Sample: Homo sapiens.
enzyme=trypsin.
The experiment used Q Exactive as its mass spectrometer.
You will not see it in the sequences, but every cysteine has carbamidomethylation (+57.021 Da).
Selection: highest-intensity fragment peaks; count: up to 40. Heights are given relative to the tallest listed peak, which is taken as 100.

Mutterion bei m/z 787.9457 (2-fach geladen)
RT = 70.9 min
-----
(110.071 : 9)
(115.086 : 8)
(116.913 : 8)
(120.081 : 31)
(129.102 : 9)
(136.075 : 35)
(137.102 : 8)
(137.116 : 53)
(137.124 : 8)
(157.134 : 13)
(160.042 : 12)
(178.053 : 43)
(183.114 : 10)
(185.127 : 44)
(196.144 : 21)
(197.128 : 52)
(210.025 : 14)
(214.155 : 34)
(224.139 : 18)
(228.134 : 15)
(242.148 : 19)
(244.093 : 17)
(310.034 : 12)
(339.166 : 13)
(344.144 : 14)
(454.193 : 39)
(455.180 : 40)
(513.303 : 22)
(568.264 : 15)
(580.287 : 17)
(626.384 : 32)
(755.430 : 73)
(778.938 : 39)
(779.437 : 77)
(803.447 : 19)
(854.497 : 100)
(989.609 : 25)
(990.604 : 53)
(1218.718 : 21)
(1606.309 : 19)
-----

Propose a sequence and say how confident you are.
1) QLDDLK[Label:13C(6)15N(2)]VELSQLR[Label:13C(6)15N(4)] | 99%

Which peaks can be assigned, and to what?
y1 185.127
y4 513.303
y5 626.384
y6 755.430
y7 854.497
y8 990.604
y10 1218.718
b2 242.148
b2-H2O 224.139
b3-H2O 339.166
b4-H2O 454.193
b4-NH3 455.180
b5-NH3 568.264
a2 214.155
precursor-H2O++ 778.938
precursor-NH3++ 779.437
int(LDD) 344.144

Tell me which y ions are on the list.
y1, y4, y5, y6, y7, y8 and y10.

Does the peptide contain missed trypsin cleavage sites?
No site was missed.

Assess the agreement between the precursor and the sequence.
Theory gives m/z 787.9470; the error is then -1.6 ppm.

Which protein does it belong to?
Large ribosomal subunit protein uL29 (RPL35, P42766), residues 20 to 32.